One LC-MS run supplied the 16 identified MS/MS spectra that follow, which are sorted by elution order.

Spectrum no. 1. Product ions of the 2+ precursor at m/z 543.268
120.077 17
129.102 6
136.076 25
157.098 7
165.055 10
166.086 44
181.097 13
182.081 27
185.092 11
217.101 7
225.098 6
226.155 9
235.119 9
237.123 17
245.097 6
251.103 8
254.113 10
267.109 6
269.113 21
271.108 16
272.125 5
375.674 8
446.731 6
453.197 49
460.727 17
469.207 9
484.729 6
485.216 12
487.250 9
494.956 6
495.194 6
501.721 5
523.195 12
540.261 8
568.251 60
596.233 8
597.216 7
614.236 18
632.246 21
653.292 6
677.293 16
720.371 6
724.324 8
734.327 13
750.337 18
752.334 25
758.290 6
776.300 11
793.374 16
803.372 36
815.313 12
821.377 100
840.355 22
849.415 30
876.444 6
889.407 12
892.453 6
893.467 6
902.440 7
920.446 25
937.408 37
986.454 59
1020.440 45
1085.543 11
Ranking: {"VPKHEEEAF": "99%"}
Fragment assignments: {"166.086": "y1 +F", "237.123": "y2 +A", "889.407": "y7", "986.454": "y8 +P", "720.371": "b6", "849.415": "b7 +E", "920.446": "b8 +A", "460.727": "b8²⁺", "484.729": "y8-H2O²⁺", "485.216": "y8-NH3²⁺", "902.440": "b8-H2O", "892.453": "a8", "750.337": "int PKHEEE"}
Probable co-eluting peptide: M(+15.99)PYSHPSSY [z=2] - y1 182.081, b2 245.097, y2 269.113, y4 453.197, b4 495.194, b5 632.246, y6 677.293, y7 840.355, y8 937.408

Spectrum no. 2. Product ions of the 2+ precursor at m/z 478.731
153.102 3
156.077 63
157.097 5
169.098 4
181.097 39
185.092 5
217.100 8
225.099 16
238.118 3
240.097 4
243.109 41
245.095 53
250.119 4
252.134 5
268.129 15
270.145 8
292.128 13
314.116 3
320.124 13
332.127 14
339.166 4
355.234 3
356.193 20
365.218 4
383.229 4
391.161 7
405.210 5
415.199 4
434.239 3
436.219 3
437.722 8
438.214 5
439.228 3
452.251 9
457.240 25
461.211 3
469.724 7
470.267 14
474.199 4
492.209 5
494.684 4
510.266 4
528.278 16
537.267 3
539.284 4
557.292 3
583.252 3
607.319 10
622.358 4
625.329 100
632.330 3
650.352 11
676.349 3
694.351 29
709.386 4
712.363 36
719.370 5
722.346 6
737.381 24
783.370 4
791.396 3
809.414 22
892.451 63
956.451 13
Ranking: {"M(+15.99)PSPATLSH": "99%"}
Fragment assignments: {"156.077": "y1 +H", "243.109": "y2 +S", "356.193": "y3 +L", "457.240": "y4 +T", "528.278": "y5 +A", "625.329": "y6 +P", "712.363": "y7 +S", "809.414": "y8 +P", "405.210": "y8²⁺", "245.095": "b2 +M(+15.99)P", "332.127": "b3 +S", "225.099": "y2-H2O", "439.228": "y4-H2O", "510.266": "y5-H2O", "607.319": "y6-H2O", "694.351": "y7-H2O", "181.097": "b2-CH4SO", "268.129": "b3-CH4SO", "314.116": "b3-H2O", "436.219": "b5-CH4SO", "537.267": "b6-CH4SO", "583.252": "b6-H2O", "650.352": "b7-CH4SO", "737.381": "b8-CH4SO", "783.370": "b8-H2O", "217.100": "a2", "469.724": "precursor-H2O²⁺", "956.451": "precursor", "157.097": "int PS-CO", "169.098": "int PA", "185.092": "int PS", "252.134": "int PAT-H2O", "270.145": "int PAT", "383.229": "int PATL"}

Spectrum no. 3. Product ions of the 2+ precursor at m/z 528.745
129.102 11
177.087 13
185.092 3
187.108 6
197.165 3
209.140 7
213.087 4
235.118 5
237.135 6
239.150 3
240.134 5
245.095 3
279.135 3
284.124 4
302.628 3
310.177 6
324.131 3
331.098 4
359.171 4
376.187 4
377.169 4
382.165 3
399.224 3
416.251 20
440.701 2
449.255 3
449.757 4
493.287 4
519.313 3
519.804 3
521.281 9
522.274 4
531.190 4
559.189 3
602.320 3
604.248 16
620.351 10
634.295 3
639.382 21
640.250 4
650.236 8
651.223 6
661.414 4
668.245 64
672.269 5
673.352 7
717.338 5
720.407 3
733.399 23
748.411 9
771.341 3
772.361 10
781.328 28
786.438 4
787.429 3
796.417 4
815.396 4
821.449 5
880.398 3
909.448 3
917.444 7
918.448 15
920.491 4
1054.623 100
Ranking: {"M(+15.99)PNGDHIVSA": "99%"}
Fragment assignments: {"177.087": "y2 +SA", "909.448": "y9", "245.095": "b2 +M(+15.99)P", "531.190": "b5 +NGD", "668.245": "b6 +H", "781.328": "b7 +I", "880.398": "b8 +V", "440.701": "b8²⁺", "604.248": "b6-CH4SO", "650.236": "b6-H2O", "651.223": "b6-NH3", "382.165": "b7-H2O²⁺", "640.250": "a6", "634.295": "int PNGDHI"}
Probable co-eluting peptide: HVNGIVQKY [z=2] - b2 237.135, y2 310.177, b5 521.281, b6 620.351, b7 748.411, y7 821.449

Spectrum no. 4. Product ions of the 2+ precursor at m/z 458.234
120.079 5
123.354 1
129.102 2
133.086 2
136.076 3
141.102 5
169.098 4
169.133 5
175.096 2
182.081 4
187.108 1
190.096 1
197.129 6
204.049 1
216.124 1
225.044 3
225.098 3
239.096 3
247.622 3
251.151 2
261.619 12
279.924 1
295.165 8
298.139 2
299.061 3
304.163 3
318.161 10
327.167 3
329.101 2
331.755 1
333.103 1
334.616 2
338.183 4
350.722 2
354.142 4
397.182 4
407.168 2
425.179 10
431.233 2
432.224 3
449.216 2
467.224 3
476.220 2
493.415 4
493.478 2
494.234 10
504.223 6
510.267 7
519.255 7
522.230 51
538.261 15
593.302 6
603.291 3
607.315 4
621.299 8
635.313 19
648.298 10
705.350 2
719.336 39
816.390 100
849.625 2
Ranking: {"VPAESHIY": "99%"}
Fragment assignments: {"182.081": "y1 +Y", "295.165": "y2 +I", "432.224": "y3 +H", "519.255": "y4 +S", "648.298": "y5 +E", "719.336": "y6 +A", "816.390": "y7 +P", "197.129": "b2 +VP", "621.299": "b6", "603.291": "b6-H2O", "169.133": "a2", "593.302": "a6", "141.102": "int PA-CO", "169.098": "int PA", "225.098": "int SH", "251.151": "int HI", "298.139": "int PAE", "338.183": "int SHI", "354.142": "int ESH", "425.179": "int AESH", "467.224": "int ESHI", "522.230": "int PAESH", "635.313": "int PAESHI", "136.076": "imm(Y)"}

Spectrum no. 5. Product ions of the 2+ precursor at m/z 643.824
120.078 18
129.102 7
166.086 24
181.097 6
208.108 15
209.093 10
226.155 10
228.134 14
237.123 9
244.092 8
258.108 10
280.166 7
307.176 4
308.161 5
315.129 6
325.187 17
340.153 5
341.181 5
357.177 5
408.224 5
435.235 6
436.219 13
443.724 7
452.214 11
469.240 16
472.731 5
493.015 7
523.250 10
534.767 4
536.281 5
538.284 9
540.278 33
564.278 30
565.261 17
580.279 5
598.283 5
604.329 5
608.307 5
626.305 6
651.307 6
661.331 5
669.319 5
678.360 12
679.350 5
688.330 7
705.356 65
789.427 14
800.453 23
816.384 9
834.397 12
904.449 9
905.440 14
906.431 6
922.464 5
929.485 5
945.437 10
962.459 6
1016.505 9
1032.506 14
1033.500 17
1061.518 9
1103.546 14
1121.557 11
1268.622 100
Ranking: {"QPVQEPKDQAF": "99%"}
Fragment assignments: {"166.086": "y1 +F", "237.123": "y2 +A", "608.307": "y5 +KDQ", "705.356": "y6 +P", "834.397": "y7 +E", "962.459": "y8 +Q", "1061.518": "y9 +V", "325.187": "b3 +QPV", "922.464": "b8", "1121.557": "b10 +QA", "688.330": "y6-NH3", "816.384": "y7-H2O", "945.437": "y8-NH3", "472.731": "y8-H2O²⁺", "208.108": "b2-H2O", "209.093": "b2-NH3", "307.176": "b3-H2O", "308.161": "b3-NH3", "435.235": "b4-H2O", "436.219": "b4-NH3", "564.278": "b5-H2O", "565.261": "b5-NH3", "661.331": "b6-H2O", "789.427": "b7-H2O", "904.449": "b8-H2O", "905.440": "b8-NH3", "1032.506": "b9-H2O", "1033.500": "b9-NH3", "1103.546": "b10-H2O", "226.155": "int PK", "228.134": "int VQ", "244.092": "int DQ", "258.108": "int QE", "315.129": "int DQA", "341.181": "int PKD", "357.177": "int VQE", "469.240": "int PKDQ", "540.278": "int PKDQA"}

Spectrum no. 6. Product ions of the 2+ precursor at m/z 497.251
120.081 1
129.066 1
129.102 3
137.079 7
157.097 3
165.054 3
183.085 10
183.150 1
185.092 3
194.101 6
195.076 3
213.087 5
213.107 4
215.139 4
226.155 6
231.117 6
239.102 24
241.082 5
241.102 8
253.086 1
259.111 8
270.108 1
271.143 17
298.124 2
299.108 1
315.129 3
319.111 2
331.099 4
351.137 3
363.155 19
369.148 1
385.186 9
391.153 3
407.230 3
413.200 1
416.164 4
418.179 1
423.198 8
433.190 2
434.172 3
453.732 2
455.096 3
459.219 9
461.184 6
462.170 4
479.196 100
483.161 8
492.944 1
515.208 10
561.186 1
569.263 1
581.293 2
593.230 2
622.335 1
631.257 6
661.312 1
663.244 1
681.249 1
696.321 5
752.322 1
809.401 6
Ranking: {"SPLDSSPKY": "90%"}
Fragment assignments: {"407.230": "y3 +PKY", "581.293": "y5 +SS", "696.321": "y6 +D", "809.401": "y7 +L", "453.732": "y8²⁺ +P", "185.092": "b2 +SP", "413.200": "b4 +LD", "569.263": "b6-H2O", "157.097": "a2"}

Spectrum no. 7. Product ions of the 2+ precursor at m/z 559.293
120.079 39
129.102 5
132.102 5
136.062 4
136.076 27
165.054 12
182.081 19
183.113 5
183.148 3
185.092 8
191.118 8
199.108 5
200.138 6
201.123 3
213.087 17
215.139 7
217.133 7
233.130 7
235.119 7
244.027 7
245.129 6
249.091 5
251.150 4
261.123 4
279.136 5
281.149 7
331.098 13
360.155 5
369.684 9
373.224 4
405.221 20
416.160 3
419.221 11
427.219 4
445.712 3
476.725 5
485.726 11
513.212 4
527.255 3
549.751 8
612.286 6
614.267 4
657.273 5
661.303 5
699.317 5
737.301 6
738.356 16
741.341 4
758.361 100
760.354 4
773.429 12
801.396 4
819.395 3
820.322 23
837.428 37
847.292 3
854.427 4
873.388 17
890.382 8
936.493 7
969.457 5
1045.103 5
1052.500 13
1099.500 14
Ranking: {"KPHLM(+15.99)DVVY": "90%"}
Fragment assignments: {"182.081": "y1 +Y", "281.149": "y2 +V", "738.356": "b6", "369.684": "b6²⁺", "837.428": "b7 +V", "419.221": "b7²⁺", "936.493": "b8 +V", "773.429": "b7-CH4SO", "513.212": "int HLM(+15.99)D", "136.076": "imm(Y)"}

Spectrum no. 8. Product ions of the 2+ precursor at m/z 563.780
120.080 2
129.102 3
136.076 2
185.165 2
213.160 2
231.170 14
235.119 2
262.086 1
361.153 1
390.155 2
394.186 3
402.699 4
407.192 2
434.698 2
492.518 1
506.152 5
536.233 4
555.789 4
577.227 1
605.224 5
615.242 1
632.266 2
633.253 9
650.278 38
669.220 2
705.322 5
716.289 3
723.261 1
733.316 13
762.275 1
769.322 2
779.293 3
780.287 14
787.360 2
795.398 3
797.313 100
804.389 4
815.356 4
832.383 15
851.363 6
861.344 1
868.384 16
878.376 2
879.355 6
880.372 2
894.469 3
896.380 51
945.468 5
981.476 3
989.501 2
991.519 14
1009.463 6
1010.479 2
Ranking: {"KYDENM(+15.99)VLV": "99%"}
Fragment assignments: {"231.170": "y2 +LV", "407.192": "b3 +KYD", "536.233": "b4 +E", "650.278": "b5 +N", "797.313": "b6 +M(+15.99)", "896.380": "b7 +V", "1009.463": "b8 +L", "213.160": "y2-H2O", "632.266": "b5-H2O", "633.253": "b5-NH3", "733.316": "b6-CH4SO", "780.287": "b6-NH3", "390.155": "b6-H2O²⁺", "832.383": "b7-CH4SO", "878.376": "b7-H2O", "879.355": "b7-NH3", "945.468": "b8-CH4SO", "769.322": "a6", "868.384": "a7", "262.086": "int NM(+15.99)", "361.153": "int NM(+15.99)V", "506.152": "int DENM(+15.99)", "136.076": "imm(Y)"}

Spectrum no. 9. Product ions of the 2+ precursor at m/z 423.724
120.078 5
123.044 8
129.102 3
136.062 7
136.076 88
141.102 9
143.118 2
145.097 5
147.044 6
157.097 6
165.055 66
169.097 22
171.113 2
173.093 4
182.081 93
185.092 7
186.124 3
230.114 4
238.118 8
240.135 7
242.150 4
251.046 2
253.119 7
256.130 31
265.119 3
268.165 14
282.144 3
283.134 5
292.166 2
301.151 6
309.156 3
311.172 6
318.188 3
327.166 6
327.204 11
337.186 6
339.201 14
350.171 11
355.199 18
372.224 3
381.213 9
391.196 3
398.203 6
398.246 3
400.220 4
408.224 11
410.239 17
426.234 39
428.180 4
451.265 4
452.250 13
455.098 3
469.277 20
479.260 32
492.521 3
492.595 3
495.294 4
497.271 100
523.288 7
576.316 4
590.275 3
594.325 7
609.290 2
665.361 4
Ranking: {"SPAVAAPAY": "99%"}
Fragment assignments: {"182.081": "y1 +Y", "253.119": "y2 +A", "350.171": "y3 +P", "185.092": "b2 +SP", "256.130": "b3 +A", "355.199": "b4 +V", "426.234": "b5 +A", "497.271": "b6 +A", "594.325": "b7 +P", "665.361": "b8 +A", "238.118": "b3-H2O", "337.186": "b4-H2O", "408.224": "b5-H2O", "479.260": "b6-H2O", "576.316": "b7-H2O", "157.097": "a2", "327.204": "a4", "469.277": "a6", "141.102": "int PA-CO", "143.118": "int AV-CO", "169.097": "int PA", "171.113": "int AV", "240.135": "int AAP", "242.150": "int AVA", "268.165": "int PAV", "311.172": "int AAPA", "339.201": "int PAVA", "410.239": "int PAVAA", "136.076": "imm(Y)"}

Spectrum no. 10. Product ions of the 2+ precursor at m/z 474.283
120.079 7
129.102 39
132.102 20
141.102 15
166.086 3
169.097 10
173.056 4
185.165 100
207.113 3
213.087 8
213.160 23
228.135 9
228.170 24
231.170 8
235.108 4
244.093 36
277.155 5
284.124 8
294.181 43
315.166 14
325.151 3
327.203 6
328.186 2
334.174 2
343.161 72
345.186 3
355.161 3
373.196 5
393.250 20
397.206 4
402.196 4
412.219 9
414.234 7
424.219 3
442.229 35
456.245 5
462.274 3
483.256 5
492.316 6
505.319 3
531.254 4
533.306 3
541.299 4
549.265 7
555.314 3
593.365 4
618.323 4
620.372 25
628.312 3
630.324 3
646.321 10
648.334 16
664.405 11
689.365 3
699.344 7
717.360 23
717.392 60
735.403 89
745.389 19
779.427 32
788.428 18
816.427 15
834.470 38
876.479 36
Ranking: {"IVDGAVVKF": "99%"}
Fragment assignments: {"166.086": "y1 +F", "294.181": "y2 +K", "393.250": "y3 +V", "492.316": "y4 +V", "620.372": "y6 +GA", "735.403": "y7 +D", "834.470": "y8 +V", "213.160": "b2 +IV", "328.186": "b3 +D", "456.245": "b5 +GA", "555.314": "b6 +V", "277.155": "y2-NH3", "717.392": "y7-H2O", "185.165": "a2", "173.056": "int DG", "228.135": "int GAV", "228.170": "int VK", "244.093": "int DGA", "327.203": "int GAVV", "343.161": "int VDGA", "120.079": "imm(F)"}
Probable co-eluting peptide: APDAKSFVL [z=2] - y1 132.102, b2 169.097, y2 231.170, b3 284.124, b4 355.161, b5 483.256, y5 593.365, y6 664.405, b7 717.360, y7 779.427, b8 816.427, y8 876.479

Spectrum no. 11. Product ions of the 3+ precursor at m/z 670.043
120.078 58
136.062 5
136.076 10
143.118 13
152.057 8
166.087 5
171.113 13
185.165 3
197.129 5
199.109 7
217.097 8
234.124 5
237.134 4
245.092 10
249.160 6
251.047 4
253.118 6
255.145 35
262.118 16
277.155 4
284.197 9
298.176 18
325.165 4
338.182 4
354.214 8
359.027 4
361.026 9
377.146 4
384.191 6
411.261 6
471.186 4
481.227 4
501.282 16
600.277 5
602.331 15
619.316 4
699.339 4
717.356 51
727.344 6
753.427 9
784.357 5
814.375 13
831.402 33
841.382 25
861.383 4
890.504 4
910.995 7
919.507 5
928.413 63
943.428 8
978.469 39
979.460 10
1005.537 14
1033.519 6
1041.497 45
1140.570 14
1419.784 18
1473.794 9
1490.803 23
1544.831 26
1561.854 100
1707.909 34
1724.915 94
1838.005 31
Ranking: {"GILYAAPQLRSIRGQPGPN": "85%"}
Fragment assignments: {"384.191": "y4", "1419.784": "y13", "1490.803": "y14 +A", "1561.854": "y15 +A", "1724.915": "y16 +Y", "1838.005": "y17 +L", "919.507": "y17²⁺", "171.113": "b2 +GI", "284.197": "b3 +L", "1473.794": "y14-NH3", "1544.831": "y15-NH3", "1707.909": "y16-NH3", "910.995": "y17-NH3²⁺", "143.118": "a2", "136.076": "imm(Y)"}

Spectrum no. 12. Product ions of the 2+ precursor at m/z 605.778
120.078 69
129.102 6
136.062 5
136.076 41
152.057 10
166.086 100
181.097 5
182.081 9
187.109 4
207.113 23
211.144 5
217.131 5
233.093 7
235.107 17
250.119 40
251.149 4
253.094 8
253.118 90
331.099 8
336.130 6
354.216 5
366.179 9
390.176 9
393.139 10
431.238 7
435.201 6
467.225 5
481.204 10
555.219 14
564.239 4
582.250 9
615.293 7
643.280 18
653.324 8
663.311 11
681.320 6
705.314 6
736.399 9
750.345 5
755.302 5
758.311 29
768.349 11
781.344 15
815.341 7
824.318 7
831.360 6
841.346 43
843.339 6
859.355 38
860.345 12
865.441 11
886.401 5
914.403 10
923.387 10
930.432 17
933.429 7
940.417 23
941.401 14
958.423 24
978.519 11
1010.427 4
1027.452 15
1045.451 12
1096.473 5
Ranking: {"NYDLHDTVSF": "99%"}
Fragment assignments: {"166.086": "y1 +F", "253.118": "y2 +S", "705.314": "y6", "933.429": "y8 +DL", "467.225": "y8²⁺", "1096.473": "y9 +Y", "393.139": "b3 +NYD", "643.280": "b5 +LH", "758.311": "b6 +D", "859.355": "b7 +T", "958.423": "b8 +V", "1045.451": "b9 +S", "235.107": "y2-H2O", "841.346": "b7-H2O", "940.417": "b8-H2O", "941.401": "b8-NH3", "1027.452": "b9-H2O", "250.119": "a2", "831.360": "a7", "930.432": "a8", "187.109": "int VS", "251.149": "int LH", "253.094": "int HD", "366.179": "int DLH", "481.204": "int DLHD", "120.078": "imm(F)", "136.076": "imm(Y)"}

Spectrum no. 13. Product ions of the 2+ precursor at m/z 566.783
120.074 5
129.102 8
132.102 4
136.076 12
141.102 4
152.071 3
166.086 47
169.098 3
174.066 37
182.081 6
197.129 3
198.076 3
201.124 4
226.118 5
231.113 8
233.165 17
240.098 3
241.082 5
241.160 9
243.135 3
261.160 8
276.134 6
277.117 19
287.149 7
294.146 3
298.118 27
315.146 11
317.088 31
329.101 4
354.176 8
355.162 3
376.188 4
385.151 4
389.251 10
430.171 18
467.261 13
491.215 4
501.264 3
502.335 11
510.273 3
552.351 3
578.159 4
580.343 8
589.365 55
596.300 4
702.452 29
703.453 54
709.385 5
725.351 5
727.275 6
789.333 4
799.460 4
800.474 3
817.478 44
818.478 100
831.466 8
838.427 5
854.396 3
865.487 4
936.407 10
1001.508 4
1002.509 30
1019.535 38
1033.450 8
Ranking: {"LPQQLEEEF": "90%"}
Fragment assignments: {"166.086": "y1 +F", "467.261": "b4", "580.343": "b5 +L", "709.385": "b6 +E", "838.427": "b7 +E", "277.117": "y2-H2O", "552.351": "a5"}

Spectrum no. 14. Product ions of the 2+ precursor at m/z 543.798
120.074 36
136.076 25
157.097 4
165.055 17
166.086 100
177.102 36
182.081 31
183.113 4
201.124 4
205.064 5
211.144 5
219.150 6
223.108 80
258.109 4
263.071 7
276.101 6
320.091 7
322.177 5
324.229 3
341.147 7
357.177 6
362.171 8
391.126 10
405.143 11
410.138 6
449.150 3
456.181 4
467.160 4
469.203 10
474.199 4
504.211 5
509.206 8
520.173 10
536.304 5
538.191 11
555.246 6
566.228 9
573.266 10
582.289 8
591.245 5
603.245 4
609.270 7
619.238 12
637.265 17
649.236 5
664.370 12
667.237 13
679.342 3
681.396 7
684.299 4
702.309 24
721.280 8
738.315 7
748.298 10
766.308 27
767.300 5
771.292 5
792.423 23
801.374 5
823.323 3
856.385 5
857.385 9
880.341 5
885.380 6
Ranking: {"LPIPDQQLY": "90%"}
Fragment assignments: {"182.081": "y1 +Y", "211.144": "b2 +LP", "324.229": "b3 +I", "536.304": "b5 +PD", "664.370": "b6 +Q", "792.423": "b7 +Q", "136.076": "imm(Y)"}
Probable co-eluting peptide: VFDM(+15.99)GAEVGF [z=2] - y1 166.086, y2 223.108, y3 322.177, b3 362.171, b4 509.206, b5 566.228, b6 637.265, b7 766.308

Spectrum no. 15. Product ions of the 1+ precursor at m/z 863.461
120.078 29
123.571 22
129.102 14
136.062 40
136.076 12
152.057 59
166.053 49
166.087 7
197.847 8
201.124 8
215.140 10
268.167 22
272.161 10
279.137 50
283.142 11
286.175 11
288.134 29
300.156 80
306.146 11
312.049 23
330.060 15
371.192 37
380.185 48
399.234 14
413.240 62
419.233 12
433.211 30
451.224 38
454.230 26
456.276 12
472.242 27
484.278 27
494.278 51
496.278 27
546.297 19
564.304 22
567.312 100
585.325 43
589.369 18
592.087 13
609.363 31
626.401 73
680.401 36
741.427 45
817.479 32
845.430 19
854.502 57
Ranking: {"DAILATLM(+15.99)": "99%"}
Fragment assignments: {"166.053": "y1 +M(+15.99)", "279.137": "y2 +L", "380.185": "y3 +T", "451.224": "y4 +A", "564.304": "y5 +L", "300.156": "b3 +DAI", "413.240": "b4 +L", "484.278": "b5 +A", "585.325": "b6 +T", "215.140": "y2-CH4SO", "433.211": "y4-H2O", "546.297": "y5-H2O", "567.312": "b6-H2O", "680.401": "b7-H2O", "272.161": "a3", "268.167": "int LAT-H2O", "286.175": "int LAT"}

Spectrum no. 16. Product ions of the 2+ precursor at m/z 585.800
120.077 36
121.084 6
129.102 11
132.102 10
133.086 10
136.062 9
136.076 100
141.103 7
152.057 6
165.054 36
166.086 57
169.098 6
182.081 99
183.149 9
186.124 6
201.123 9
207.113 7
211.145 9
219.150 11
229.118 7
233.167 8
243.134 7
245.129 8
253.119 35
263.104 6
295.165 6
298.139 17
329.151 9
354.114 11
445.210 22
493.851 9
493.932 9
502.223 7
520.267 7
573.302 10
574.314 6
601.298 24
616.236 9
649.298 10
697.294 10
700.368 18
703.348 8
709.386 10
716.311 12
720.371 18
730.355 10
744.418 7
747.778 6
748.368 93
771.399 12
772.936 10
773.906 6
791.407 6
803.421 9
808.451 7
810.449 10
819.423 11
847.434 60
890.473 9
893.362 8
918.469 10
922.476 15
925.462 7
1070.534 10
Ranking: {"FPAEFGVVAAY": "99%"}
Fragment assignments: {"182.081": "y1 +Y", "253.119": "y2 +A", "245.129": "b2 +FP", "445.210": "b4 +AE", "649.298": "b6 +FG", "748.368": "b7 +V", "847.434": "b8 +V", "918.469": "b9 +A", "730.355": "b7-H2O", "720.371": "a7", "890.473": "a9", "141.103": "int PA-CO", "169.098": "int PA", "298.139": "int PAE", "601.298": "int PAEFGV", "136.076": "imm(Y)"}

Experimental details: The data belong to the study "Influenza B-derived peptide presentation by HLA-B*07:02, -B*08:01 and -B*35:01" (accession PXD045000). The biological material was derived from Homo sapiens. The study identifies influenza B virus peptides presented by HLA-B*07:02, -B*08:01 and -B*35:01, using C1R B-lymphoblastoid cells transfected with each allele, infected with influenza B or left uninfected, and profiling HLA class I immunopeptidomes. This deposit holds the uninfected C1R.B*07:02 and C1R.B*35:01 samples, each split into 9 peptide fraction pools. Experimental condition: strain: C1R.B*35:01; material: B-lymphoblastoid cells; genotype: transfected with HLA-B*35:01; treatment: uninfected; extract: HLA class I peptides immunopurified with W6/32 antibody; fraction: pool 1. These are peptides measured without any protease digest. The instrument was Q Exactive.